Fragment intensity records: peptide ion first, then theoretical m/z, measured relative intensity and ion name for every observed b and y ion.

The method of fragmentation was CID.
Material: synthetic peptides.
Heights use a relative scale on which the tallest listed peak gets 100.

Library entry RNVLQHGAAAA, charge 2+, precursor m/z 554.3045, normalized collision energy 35
271.151 (3) "b2"
360.188 (2) "y5"
374.714 (4) "b6++"
403.225 (19) "b7++"
438.744 (45) "b8++"
474.262 (100) "b9++"
483.304 (5) "b4"
497.247 (7) "y6"
509.781 (86) "b10++"
611.362 (11) "b5"
748.421 (13) "b6"
805.443 (2) "b7"
876.480 (1) "b8"

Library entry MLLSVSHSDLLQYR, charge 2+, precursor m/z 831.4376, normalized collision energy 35
245.132 (4) "b2"
338.182 (8) "y2"
358.216 (6) "b3"
384.707 (2) "b7++"
428.223 (2) "b8++"
445.248 (6) "b4"
466.241 (19) "y3"
516.267 (8) "y8++"
542.279 (2) "b10++"
544.316 (5) "b5"
559.783 (8) "y9++"
579.325 (13) "y4"
598.821 (2) "b11++"
609.317 (8) "y10++"
631.348 (10) "b6"
652.833 (36) "y11++"
662.850 (2) "b12++"
692.409 (34) "y5"
709.375 (53) "y12++"
744.382 (3) "b13++"
765.917 (12) "y13++"
768.407 (20) "b7"
807.436 (23) "y6"
855.439 (7) "b8"
894.468 (48) "y7"
970.466 (18) "b9"
1031.527 (77) "y8"
1083.550 (9) "b10"
1118.559 (100) "y9"
1196.634 (12) "b11"
1217.627 (17) "y10"
1304.659 (17) "y11"
1324.693 (11) "b12"
1417.743 (6) "y12"
1487.756 (8) "b13"

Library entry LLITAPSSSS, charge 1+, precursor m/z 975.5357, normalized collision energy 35
367.146 (1) "y4"
441.307 (2) "b4"
464.199 (100) "y5"
512.344 (17) "b5"
535.236 (23) "y6"
609.397 (4) "b6"
636.284 (20) "y7"
696.429 (5) "b7"
749.368 (17) "y8"
783.461 (39) "b8"
862.452 (2) "y9"
870.493 (63) "b9"

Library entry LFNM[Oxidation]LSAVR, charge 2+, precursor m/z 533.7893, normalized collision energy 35
175.119 (8) "y1"
261.160 (17) "b2"
274.187 (7) "y2"
345.224 (19) "y3"
346.692 (4) "y6++"
375.203 (8) "b3"
403.713 (53) "y7++"
432.257 (44) "y4"
477.247 (32) "y8++"
522.238 (11) "b4"
545.341 (30) "y5"
635.322 (11) "b5"
692.376 (15) "y6"
722.354 (5) "b6"
793.391 (2) "b7"
806.419 (100) "y7"
892.460 (9) "b8"
953.487 (5) "y8"

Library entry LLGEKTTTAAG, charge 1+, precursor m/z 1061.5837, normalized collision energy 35
413.239 (5) "b4"
541.334 (6) "b5"
642.382 (13) "b6"
649.352 (7) "y7"
743.430 (22) "b7"
778.394 (2) "y8"
835.416 (12) "y9"
844.477 (31) "b8"
915.515 (90) "b9"
948.500 (1) "y10"
986.552 (100) "b10"

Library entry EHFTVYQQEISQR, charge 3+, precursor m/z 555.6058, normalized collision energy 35
175.119 (5) "y1"
207.592 (2) "b3++"
252.150 (7) "y4++"
258.116 (5) "b4++"
267.109 (2) "b2"
303.178 (13) "y2"
307.650 (4) "b5++"
316.672 (4) "y5++"
380.701 (22) "y6++"
389.182 (13) "b6++"
390.210 (73) "y3"
414.177 (5) "b3"
444.730 (35) "y7++"
453.211 (45) "b7++"
503.294 (87) "y4"
515.225 (11) "b4"
517.241 (65) "b8++"
526.262 (40) "y8++"
575.796 (2) "y9++"
581.762 (100) "b9++"
614.293 (27) "b5"
626.320 (5) "y10++"
632.336 (55) "y5"
638.304 (82) "b10++"
681.820 (13) "b11++"
699.854 (13) "y11++"
745.849 (20) "b12++"
760.395 (49) "y6"
768.384 (5) "y12++"
777.357 (24) "b6"
888.453 (7) "y7"
905.415 (18) "b7"
1033.474 (5) "b8"
1162.516 (5) "b9"